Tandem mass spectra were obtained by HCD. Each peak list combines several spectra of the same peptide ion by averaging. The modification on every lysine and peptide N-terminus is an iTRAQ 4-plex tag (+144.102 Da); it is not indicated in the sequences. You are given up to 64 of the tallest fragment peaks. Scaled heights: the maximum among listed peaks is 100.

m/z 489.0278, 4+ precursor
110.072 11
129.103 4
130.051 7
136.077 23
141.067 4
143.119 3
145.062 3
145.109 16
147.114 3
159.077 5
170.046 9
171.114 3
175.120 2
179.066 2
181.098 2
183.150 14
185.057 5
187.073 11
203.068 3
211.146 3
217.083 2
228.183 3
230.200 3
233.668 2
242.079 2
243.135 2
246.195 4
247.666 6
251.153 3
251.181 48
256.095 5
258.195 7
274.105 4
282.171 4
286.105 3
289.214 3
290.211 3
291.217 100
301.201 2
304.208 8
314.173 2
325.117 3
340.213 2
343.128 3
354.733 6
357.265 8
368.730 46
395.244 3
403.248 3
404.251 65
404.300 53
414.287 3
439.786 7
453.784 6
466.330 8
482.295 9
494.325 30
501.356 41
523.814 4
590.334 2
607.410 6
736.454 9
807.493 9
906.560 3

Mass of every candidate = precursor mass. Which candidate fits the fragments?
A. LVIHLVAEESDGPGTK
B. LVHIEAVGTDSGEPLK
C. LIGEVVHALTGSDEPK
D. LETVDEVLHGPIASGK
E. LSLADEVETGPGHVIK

B

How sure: 0.99
Interpreted peaks: immonium H = 110.072, int GT-H2O = 141.067, int AV-CO = 143.119, int SG = 145.062, intact tag = 145.109, int GT = 159.077, int AV = 171.114, int PL-CO = 183.150, int DS-H2O = 185.057, int GE = 187.073, int DS = 203.068, int PL = 211.146, int TD = 217.083, a1 = 230.200, int IE = 243.135, b3++ = 247.666, int HI = 251.153, y3++ = 251.181, int GTD-H2O = 256.095, b1 = 258.195, int GTD = 274.105, y1 = 291.217, b4++ = 304.208, int IEA = 314.173, b2 = 357.265, b5++ = 368.730, b6-H2O++ = 395.244, b6++ = 404.251, y2 = 404.300, b7++ = 453.784, a3 = 466.330, b8++ = 482.295, b3 = 494.325, y3 = 501.356, b9-H2O++ = 523.814, b10++ = 590.334, b4 = 607.410, b5 = 736.454, b6 = 807.493, b7 = 906.560